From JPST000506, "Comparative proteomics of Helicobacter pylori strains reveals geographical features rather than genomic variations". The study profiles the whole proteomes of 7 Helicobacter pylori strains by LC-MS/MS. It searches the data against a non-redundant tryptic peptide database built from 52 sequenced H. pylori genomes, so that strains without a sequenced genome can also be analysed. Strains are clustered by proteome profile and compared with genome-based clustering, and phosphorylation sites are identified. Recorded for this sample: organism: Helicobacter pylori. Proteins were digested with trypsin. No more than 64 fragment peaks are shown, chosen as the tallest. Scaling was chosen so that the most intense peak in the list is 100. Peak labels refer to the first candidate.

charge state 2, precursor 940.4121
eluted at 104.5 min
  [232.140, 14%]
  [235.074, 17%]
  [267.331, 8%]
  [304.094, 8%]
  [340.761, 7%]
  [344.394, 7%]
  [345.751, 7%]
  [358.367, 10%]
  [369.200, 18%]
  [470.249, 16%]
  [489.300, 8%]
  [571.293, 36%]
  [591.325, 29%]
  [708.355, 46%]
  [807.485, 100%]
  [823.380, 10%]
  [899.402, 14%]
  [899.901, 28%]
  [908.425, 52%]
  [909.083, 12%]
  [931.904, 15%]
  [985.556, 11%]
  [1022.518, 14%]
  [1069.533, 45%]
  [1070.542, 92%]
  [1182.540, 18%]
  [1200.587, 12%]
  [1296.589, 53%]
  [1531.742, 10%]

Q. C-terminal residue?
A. R, arginine.

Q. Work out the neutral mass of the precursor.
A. 1878.810 Da. Working: subtract the proton mass 1.00728 from the m/z, then multiply by 2.

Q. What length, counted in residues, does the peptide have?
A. Peptide length = 16 residues.

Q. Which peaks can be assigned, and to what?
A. 232.140 is y2, 235.074 is b2, 304.094 is b3-H2O, 369.200 is y3, 470.249 is y4, 571.293 is y5, 708.355 is y6, 823.380 is y14++, 931.904 is precursor-NH3++, 1022.518 is y9, 1182.540 is y10, 1296.589 is y11

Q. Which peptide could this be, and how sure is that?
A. M[+15.9949]SSYVNC[+57.0215]NTVHTTHGR, high

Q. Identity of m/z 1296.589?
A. The ion y11 accounts for m/z 1296.589: the last 11 residues (NCNTVHTTHGR), charge 1+.

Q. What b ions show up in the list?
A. b2.